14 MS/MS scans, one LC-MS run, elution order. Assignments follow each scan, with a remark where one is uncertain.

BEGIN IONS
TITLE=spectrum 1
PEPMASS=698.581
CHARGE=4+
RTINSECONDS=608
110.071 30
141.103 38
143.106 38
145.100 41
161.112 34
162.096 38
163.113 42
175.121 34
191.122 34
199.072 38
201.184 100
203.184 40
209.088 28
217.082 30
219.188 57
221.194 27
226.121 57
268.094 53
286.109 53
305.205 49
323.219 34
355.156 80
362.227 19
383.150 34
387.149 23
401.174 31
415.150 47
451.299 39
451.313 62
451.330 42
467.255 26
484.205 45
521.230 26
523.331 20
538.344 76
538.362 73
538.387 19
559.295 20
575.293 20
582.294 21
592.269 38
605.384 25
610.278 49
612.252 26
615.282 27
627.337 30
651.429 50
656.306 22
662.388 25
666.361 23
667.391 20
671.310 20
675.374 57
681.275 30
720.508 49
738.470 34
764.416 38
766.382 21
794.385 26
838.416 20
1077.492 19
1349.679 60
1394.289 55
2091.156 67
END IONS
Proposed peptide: [+42.0106]-SSSEPQEPSAPSSEPPSSDQSISK[+304.2054] (prob. 90%)
Calculated mass: 2790.2986 Da
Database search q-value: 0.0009
Peak assignments: 451.31 -> y1, 538.34 -> y2, 651.43 -> y3, 738.47 -> y4, 675.37 -> y10²⁺, 217.08 -> b2, 666.36 -> y10-H2O²⁺, 199.07 -> b2-H2O, 286.11 -> b3-H2O, 415.15 -> b4-H2O

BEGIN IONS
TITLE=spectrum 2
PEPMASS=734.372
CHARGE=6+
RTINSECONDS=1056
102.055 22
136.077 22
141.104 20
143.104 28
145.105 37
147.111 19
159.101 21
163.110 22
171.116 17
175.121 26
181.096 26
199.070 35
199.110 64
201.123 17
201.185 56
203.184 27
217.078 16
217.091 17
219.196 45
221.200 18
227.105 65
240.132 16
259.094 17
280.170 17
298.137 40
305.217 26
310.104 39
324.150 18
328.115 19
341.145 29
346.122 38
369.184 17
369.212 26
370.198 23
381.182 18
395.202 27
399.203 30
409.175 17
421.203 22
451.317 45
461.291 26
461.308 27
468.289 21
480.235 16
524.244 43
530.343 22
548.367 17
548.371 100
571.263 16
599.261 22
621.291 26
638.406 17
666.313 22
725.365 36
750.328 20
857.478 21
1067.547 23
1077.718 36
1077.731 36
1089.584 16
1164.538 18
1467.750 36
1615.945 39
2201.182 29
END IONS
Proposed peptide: [+42.0106]-SSEEPTVAVEQPAAEPEATAEPPPEAEPENPTPK[+304.2054]PK[+304.2054] (prob. 60%)
Peak assignments: 451.32 -> y1, 548.37 -> y2, 1077.72 -> y4, 638.41 -> y6²⁺, 1615.95 -> y9, 217.08 -> b2, 346.12 -> b3, 199.07 -> b2-H2O, 328.12 -> b3-H2O, 102.06 -> a1, 240.13 -> internal PAA, 298.14 -> internal AEP, 341.15 -> internal PEN, 369.21 -> internal PTVA, 421.20 -> internal EPPP, 599.26 -> internal PEATAE

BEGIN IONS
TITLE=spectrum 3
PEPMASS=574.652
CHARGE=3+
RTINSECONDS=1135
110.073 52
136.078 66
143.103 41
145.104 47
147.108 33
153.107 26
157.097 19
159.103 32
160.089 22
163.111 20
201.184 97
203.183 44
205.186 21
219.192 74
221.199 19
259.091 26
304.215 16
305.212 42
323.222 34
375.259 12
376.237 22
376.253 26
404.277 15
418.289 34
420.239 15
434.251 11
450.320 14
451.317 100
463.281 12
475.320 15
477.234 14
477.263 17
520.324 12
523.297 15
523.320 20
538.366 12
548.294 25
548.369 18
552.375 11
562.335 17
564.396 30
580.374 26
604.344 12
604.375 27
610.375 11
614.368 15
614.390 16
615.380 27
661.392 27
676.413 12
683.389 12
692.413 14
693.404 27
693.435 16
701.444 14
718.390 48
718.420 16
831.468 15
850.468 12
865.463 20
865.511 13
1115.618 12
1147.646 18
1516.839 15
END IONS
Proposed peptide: [+304.2054]-LGEGGFGSVYK[+304.2054] (prob. 50%) / [+304.2054]-IGEGGFGSVYK[+304.2054] (prob. 50%)
The I/L forms fit the peaks equally well.
Peak assignments, taking the likeliest candidate: 451.32 -> y1, 614.39 -> y2, 418.29 -> b1, 475.32 -> b2, 661.39 -> b4, 718.39 -> b5, 865.46 -> b6, 136.08 -> imm. Y, 305.21 -> cleaved tag

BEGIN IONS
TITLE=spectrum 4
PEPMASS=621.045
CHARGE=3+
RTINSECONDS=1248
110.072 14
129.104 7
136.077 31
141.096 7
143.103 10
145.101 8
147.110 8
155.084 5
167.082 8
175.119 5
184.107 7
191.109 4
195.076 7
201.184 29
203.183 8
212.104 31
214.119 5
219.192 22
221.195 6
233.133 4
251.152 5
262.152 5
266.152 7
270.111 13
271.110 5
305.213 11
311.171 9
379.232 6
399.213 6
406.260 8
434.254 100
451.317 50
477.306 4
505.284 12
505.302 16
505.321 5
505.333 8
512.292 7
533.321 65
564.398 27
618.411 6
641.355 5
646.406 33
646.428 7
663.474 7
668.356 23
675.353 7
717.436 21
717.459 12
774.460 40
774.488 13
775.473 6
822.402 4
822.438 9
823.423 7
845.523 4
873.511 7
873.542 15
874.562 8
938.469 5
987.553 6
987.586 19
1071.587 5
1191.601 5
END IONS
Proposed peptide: [+304.2054]-EVIAGVNPNVIK[+304.2054] (prob. 99%)
Calculated mass: 1860.1294 Da
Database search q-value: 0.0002
Peak assignments: 451.32 -> y1, 564.40 -> y2, 663.47 -> y3, 874.56 -> y5, 434.25 -> b1, 533.32 -> b2, 646.41 -> b3, 717.44 -> b4, 774.46 -> b5, 873.54 -> b6, 987.59 -> b7, 406.26 -> a1, 505.33 -> a2, 618.41 -> a3, 184.11 -> internal NP-CO, 212.10 -> internal NP, 214.12 -> internal VN, 311.17 -> internal VNP, 305.21 -> cleaved tag

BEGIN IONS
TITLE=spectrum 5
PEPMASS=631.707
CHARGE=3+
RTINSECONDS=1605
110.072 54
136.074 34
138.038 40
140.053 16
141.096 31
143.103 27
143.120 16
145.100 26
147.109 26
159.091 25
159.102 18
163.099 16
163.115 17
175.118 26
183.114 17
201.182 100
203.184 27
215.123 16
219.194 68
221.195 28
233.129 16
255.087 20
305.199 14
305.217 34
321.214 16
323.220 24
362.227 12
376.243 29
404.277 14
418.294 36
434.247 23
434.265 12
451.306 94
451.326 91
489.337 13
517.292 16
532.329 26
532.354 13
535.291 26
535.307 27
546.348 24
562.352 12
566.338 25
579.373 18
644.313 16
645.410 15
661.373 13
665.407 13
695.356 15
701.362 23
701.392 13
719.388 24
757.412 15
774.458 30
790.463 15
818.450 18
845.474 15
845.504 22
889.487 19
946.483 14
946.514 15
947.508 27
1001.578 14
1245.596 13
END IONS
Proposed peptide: [+304.2054]-LNLEAVGVQVDK[+304.2054] (prob. 90%)
Calculated mass: 1892.1192 Da
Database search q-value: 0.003
Peak assignments: 451.33 -> y1, 566.34 -> y2, 665.41 -> y3, 418.29 -> b1, 532.33 -> b2, 645.41 -> b3, 774.46 -> b4, 845.50 -> b5, 1001.58 -> b7

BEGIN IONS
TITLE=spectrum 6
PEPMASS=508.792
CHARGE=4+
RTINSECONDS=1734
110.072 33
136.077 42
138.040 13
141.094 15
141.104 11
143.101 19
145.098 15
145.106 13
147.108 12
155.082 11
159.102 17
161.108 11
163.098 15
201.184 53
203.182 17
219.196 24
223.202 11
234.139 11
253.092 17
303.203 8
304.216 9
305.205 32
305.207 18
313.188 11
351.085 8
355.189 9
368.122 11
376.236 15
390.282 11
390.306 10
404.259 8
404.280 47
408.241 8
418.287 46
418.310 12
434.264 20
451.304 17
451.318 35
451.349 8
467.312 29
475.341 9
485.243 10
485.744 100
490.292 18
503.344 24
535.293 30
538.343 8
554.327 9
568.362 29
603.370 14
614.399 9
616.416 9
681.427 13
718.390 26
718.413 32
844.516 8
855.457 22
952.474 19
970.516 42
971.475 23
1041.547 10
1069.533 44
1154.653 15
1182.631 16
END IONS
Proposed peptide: [+304.2054]-VVIGYDEGTIMVK[+304.2054] (prob. 90%)
Calculated mass: 2031.1536 Da
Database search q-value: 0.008
Peak assignments: 451.32 -> y1, 681.43 -> y3, 404.28 -> b1, 503.34 -> b2, 136.08 -> imm. Y

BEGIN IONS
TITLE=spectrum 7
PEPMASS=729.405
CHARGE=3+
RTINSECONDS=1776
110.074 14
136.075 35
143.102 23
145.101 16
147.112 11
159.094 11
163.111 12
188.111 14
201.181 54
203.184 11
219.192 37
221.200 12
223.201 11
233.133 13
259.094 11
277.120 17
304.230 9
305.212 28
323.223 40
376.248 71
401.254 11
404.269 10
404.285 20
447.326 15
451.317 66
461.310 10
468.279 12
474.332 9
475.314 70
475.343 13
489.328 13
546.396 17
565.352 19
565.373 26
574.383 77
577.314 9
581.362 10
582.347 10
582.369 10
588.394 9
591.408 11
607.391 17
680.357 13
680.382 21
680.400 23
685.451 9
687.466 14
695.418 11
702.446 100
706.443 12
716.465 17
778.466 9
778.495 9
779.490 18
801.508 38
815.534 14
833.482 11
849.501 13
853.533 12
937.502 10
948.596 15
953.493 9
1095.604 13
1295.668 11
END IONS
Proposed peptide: [+304.2054]-VGIIM[+15.9949]GSDSDLPVMK[+304.2054] (prob. 95%)
Calculated mass: 2185.1948 Da
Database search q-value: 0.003
Peak assignments: 451.32 -> y1, 582.37 -> y2, 778.47 -> y4, 404.29 -> b1, 461.31 -> b2, 574.38 -> b3, 687.47 -> b4, 1295.67 -> b10, 546.40 -> a3, 305.21 -> cleaved tag

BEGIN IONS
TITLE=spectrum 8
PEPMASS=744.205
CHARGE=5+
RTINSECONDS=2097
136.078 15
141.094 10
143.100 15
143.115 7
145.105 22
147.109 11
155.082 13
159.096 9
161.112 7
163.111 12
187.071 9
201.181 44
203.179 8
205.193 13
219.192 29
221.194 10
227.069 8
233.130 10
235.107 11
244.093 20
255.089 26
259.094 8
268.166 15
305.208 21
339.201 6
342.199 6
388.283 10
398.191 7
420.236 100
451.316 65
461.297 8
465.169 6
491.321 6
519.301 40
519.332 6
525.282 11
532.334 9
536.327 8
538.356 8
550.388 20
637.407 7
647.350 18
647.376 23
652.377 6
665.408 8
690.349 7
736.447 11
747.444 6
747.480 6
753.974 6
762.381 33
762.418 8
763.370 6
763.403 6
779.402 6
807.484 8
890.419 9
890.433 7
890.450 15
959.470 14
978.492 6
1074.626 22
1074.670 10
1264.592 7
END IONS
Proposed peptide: [+304.2054]-DVQDQSTGEGSIIDFSNIK[+304.2054]PGLAADVK[+304.2054] (prob. 99%)
Calculated mass: 3716.0037 Da
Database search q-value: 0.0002
Peak assignments: 451.32 -> y1, 550.39 -> y2, 665.41 -> y3, 736.45 -> y4, 807.48 -> y5, 1074.63 -> y8, 753.97 -> y9²⁺, 420.24 -> b1, 519.30 -> b2, 762.38 -> b4, 890.45 -> b5, 1264.59 -> b9, 959.47 -> b6-H2O, 155.08 -> internal PG, 187.07 -> internal GE, 235.11 -> internal FS, 244.09 -> internal QD, 268.17 -> internal PGL, 339.20 -> internal PGLA, 342.20 -> internal IID

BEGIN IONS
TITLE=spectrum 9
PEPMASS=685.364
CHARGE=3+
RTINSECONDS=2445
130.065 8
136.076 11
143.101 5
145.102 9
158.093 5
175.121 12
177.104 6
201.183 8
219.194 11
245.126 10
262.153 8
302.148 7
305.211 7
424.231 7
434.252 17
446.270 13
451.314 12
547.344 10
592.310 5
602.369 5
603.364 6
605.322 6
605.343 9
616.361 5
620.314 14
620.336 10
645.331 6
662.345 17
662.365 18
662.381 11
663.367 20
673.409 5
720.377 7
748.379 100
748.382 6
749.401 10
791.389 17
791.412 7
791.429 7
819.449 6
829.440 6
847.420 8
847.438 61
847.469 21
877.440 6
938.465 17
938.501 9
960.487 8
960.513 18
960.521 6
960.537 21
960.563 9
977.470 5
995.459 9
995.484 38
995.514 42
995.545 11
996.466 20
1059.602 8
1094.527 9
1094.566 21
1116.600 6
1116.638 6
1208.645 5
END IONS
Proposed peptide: [+304.2054]-EGEQVLVGFEGPFVSR (prob. 99%)
Calculated mass: 2053.0787 Da
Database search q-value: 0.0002
Peak assignments: 175.12 -> y1, 262.15 -> y2, 605.34 -> y5, 662.37 -> y6, 791.41 -> y7, 938.47 -> y8, 995.48 -> y9, 1094.57 -> y10, 434.25 -> b1, 620.31 -> b3, 748.38 -> b4, 847.44 -> b5, 960.54 -> b6, 1059.60 -> b7, 1116.64 -> b8, 158.09 -> y1-NH3, 245.13 -> y2-NH3, 645.33 -> y6-NH3, 977.47 -> y9-H2O, 829.44 -> b5-H2O, 819.45 -> a5, 302.15 -> internal GPF, 305.21 -> cleaved tag

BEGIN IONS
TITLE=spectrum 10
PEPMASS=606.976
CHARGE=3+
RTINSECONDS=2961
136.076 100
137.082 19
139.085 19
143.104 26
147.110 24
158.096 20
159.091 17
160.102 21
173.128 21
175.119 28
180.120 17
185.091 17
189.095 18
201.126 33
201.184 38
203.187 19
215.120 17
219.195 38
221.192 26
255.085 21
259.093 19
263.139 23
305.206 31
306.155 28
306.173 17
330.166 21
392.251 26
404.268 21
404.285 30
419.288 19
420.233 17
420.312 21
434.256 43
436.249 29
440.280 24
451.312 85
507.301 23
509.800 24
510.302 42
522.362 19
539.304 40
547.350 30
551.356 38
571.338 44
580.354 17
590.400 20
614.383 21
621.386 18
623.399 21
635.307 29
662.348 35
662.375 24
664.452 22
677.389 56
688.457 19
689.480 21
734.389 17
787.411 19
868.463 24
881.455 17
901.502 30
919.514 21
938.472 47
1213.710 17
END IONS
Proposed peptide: [+304.2054]-ELDFEFVTIDMR (prob. 99%)
Calculated mass: 1817.9176 Da
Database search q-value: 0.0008
Peak assignments: 175.12 -> y1, 306.16 -> y2, 635.31 -> y5, 734.39 -> y6, 881.46 -> y7, 434.26 -> b1, 547.35 -> b2, 662.38 -> b3, 938.47 -> b5

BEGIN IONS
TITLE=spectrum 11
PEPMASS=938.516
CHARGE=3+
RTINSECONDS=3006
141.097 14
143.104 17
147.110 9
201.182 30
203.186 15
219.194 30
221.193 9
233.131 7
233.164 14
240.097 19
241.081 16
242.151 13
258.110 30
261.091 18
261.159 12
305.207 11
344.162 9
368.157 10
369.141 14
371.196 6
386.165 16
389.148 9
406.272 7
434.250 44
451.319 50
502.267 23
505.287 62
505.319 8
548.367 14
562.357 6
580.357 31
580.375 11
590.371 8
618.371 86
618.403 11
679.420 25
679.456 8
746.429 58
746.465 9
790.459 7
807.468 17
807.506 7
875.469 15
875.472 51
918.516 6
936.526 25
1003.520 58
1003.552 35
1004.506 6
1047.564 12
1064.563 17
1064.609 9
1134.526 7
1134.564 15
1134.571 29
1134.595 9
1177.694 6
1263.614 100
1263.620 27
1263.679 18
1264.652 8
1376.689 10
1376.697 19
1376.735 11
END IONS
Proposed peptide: [+304.2054]-EAIQEQMEIFLLQEQVEK[+304.2054] (prob. 99%)
Calculated mass: 2812.5142 Da
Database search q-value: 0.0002
Peak assignments: 451.32 -> y1, 580.36 -> y2, 679.42 -> y3, 807.47 -> y4, 936.53 -> y5, 1064.61 -> y6, 1177.69 -> y7, 434.25 -> b1, 505.29 -> b2, 618.37 -> b3, 746.43 -> b4, 875.47 -> b5, 1003.55 -> b6, 1134.57 -> b7, 1263.62 -> b8, 1376.70 -> b9, 562.36 -> y2-H2O, 790.46 -> y4-NH3, 918.52 -> y5-H2O, 1047.56 -> y6-NH3, 590.37 -> a3, 233.16 -> internal IF-CO, 242.15 -> internal IQ, 261.09 -> internal ME, 261.16 -> internal IF, 368.16 -> internal QEQ-H2O, 386.17 -> internal QEQ, 389.15 -> internal EQM

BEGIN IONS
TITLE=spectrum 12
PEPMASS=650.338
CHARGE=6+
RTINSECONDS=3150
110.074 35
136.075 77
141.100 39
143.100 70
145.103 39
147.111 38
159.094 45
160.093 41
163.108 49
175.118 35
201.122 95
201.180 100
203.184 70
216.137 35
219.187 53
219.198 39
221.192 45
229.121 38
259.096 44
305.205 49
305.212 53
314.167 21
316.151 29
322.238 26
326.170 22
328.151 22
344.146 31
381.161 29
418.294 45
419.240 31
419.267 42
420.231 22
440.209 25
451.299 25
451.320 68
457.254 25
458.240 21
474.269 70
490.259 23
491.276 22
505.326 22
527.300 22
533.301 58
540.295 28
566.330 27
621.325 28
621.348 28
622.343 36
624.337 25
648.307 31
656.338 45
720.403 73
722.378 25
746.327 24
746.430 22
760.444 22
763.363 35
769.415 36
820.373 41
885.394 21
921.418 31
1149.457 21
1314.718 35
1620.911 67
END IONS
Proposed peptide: [+304.2054]-NNDDGTMDIDLIEAAIRDPK[+304.2054]EEIVFPTTR (prob. 90%)
Calculated mass: 3896.0087 Da
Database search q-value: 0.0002
Peak assignments: 175.12 -> y1, 474.27 -> y4, 621.33 -> y5, 720.40 -> y6, 1620.91 -> y11, 533.30 -> b2, 763.36 -> b4, 820.37 -> b5, 921.42 -> b6, 229.12 -> y4-NH3²⁺, 746.33 -> b4-NH3, 1149.46 -> b8-H2O, 344.15 -> internal DID, 305.21 -> cleaved tag

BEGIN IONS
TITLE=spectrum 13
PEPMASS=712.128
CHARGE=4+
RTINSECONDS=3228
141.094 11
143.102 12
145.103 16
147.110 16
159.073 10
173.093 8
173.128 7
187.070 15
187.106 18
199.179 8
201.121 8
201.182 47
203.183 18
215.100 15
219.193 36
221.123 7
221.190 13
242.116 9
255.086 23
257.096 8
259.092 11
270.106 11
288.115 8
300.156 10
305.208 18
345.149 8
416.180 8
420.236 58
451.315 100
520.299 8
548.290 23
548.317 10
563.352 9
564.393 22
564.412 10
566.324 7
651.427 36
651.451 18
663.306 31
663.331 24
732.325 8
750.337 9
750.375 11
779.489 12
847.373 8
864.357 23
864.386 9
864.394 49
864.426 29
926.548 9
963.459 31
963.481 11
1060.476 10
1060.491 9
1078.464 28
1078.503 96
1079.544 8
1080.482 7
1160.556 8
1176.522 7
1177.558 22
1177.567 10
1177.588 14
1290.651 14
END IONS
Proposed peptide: [+304.2054]-DQDSNVDVLLADATGTFQSIK[+304.2054] (prob. 99%)
Calculated mass: 2844.4966 Da
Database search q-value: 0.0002
Peak assignments: 451.32 -> y1, 564.39 -> y2, 651.43 -> y3, 779.49 -> y4, 926.55 -> y5, 420.24 -> b1, 548.29 -> b2, 663.33 -> b3, 750.34 -> b4, 864.39 -> b5, 963.46 -> b6, 1078.50 -> b7, 1177.57 -> b8, 1290.65 -> b9, 847.37 -> b5-NH3, 1060.49 -> b7-H2O, 1160.56 -> b8-NH3, 520.30 -> a2, 159.07 -> internal TG, 173.13 -> internal SI-CO, 187.07 -> internal AD, 187.11 -> internal VD-CO, 201.12 -> internal SI, 215.10 -> internal VD, 270.11 -> internal DAT-H2O, 288.12 -> internal DAT, 305.21 -> cleaved tag

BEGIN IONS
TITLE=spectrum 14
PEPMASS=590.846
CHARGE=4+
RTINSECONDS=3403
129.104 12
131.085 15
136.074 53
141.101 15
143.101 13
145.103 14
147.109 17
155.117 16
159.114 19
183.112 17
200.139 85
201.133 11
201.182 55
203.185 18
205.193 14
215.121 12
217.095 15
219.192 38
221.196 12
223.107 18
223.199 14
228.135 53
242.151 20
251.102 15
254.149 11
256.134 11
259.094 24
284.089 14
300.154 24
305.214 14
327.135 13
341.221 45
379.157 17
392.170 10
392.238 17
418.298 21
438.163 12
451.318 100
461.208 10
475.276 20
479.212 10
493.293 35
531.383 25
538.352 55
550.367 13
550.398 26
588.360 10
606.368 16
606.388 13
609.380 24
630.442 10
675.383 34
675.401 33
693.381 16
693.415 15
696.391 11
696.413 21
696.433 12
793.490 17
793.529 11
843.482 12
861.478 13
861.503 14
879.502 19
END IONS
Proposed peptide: [+304.2054]-STISVSYLDAILGSVVK[+304.2054] (prob. 90%)
Calculated mass: 2359.3824 Da
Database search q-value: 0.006
Species: Arachis hypogaea
Peak assignments: 451.32 -> y1, 392.24 -> b1, 493.29 -> b2, 606.37 -> b3, 693.42 -> b4, 879.50 -> b6, 475.28 -> b2-H2O, 588.36 -> b3-H2O, 675.40 -> b4-H2O, 861.50 -> b6-H2O, 300.15 -> internal LDA, 479.21 -> internal SYLD, 136.07 -> imm. Y

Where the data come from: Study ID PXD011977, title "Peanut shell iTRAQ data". The sample is from Arachis hypogaea. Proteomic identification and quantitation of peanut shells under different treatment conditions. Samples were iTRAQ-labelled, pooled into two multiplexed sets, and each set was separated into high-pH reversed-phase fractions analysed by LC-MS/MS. Recorded for this sample: run type: fraction series; material: shell; extract: high-pH reversed-phase peptide fraction; itraq channels: mixed treatment conditions. Proteolytic enzyme: trypsin. The instrument was TripleTOF 5600.